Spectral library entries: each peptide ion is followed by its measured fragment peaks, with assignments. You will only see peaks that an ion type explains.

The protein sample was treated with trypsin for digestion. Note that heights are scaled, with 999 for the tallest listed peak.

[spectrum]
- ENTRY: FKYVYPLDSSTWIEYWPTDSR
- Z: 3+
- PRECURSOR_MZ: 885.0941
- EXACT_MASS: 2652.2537
mass/charge,Relative intensity,ion
183.149,80,internal PL-CO
211.144,38,internal PL
243.133,41,internal IE
262.150,609,y2
326.170,135,internal PLD
413.202,67,internal PLDS
439.230,63,b3
478.227,39,y4
538.302,94,b4
554.294,108,internal KYVY
558.257,77,y5-NH3
575.277,999,y5
701.358,185,b5
761.356,498,y6
924.420,489,y7
1035.448,79,y8-H2O
1053.464,457,y8
1166.543,190,y9
1352.640,63,y10
Probability: 0.99

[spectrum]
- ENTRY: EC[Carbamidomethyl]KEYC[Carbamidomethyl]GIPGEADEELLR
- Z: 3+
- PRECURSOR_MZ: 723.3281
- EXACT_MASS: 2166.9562
mass/charge,Relative intensity,ion
155.081,187,internal PG
175.119,187,y1
268.165,53,internal GIP
284.123,164,internal PGE
331.145,39,internal C[Carbamidomethyl]GI
355.161,88,internal PGEA
401.287,74,y3
470.189,87,internal PGEAD
529.211,84,b4-H2O
530.327,98,y4
564.779,492,y10++
659.371,252,y5
692.267,68,b5-H2O
774.399,216,y6
845.437,280,y7
909.317,95,b7-H2O
927.331,92,b7
974.476,180,y8
1031.498,477,y9
1040.413,62,b8
1128.551,999,y10
Probability: 0.99

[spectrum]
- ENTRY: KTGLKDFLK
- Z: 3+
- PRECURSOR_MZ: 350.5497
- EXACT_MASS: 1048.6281
mass/charge,Relative intensity,ion
74.060,28,y1++
84.081,999,imm. K-NH3
86.097,479,imm. L/I
120.081,272,imm. F
129.102,500,y1-H2O
130.086,215,y1-NH3
147.112,271,y1
260.196,45,y2
270.143,29,b3-NH3
407.264,40,y3
461.273,33,y8++
522.291,77,y4
650.385,46,y5
Probability: 0.99